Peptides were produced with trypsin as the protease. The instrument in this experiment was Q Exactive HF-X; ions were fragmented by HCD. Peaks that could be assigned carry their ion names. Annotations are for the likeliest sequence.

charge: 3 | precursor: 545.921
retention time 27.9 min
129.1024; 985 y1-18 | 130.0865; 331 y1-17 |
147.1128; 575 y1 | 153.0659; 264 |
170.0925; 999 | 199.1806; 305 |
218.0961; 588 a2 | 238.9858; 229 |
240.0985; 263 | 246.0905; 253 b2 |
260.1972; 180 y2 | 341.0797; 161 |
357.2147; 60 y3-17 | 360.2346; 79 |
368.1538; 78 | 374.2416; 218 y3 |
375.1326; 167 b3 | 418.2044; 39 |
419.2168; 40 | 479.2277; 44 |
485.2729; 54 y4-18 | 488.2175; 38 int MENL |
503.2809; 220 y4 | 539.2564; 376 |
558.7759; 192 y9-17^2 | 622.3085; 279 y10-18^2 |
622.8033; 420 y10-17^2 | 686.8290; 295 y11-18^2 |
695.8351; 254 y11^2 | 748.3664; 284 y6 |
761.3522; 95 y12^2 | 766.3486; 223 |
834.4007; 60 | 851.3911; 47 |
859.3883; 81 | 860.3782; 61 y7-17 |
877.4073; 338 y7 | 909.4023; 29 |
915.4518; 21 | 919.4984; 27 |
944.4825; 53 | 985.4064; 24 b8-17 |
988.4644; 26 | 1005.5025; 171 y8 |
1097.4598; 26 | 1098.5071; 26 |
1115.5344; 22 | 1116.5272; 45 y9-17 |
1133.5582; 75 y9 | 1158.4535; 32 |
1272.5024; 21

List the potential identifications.
NMEQQKENMENLK (very high)

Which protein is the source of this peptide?
Structural maintenance of chromosomes protein 6 (Smc6, Q924W5), residues 764 to 776.